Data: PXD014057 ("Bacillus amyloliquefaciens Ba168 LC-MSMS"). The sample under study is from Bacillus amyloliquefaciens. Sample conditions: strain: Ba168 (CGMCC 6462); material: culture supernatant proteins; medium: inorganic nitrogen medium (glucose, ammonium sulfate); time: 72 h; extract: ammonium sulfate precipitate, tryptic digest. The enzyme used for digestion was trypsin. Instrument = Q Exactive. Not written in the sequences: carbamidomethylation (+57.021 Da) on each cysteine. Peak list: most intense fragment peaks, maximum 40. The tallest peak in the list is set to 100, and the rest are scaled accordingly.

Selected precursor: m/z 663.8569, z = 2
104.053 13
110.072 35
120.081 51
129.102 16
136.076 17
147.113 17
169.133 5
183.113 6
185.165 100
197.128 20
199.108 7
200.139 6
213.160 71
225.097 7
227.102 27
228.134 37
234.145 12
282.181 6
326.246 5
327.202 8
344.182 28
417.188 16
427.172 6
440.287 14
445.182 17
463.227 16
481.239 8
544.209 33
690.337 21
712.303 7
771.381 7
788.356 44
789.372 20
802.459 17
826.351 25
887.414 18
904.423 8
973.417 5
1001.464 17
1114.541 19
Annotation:
344.182 y3 +PVE
481.239 y4 +H
788.356 y7 +GYS
887.414 y8 +V
1001.464 y9 +N
1114.541 y10 +L
213.160 b2 +LV
326.246 b3 +L
440.287 b4 +N
463.227 y4-H2O
185.165 a2
169.133 internal PV-CO
197.128 internal PV
200.139 internal LN-CO
225.097 internal SH
228.134 internal LN
327.202 internal VLN
445.182 internal GYSH
110.072 imm. H
136.076 imm. Y
Rank 1: LVLNVGYSHPVE - 99%
PTMs: none; Elemental formula: C61H95N15O18; Calculated monoisotopic mass: 1325.6980 Da; Precursor mass error: +1.0 ppm; Share of listed intensity explained: 61%; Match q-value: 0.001; Protein: Large ribosomal subunit protein uL6 (rplF, A0A9Q3LIG3); Residues: 104-115; Taxon: Bacillus amyloliquefaciens; Precursor neutral mass: 1325.699 Da; Specificity: one end was not made by the enzyme; Stretches of unproven order: L1-V2, G6-S8, P10-E12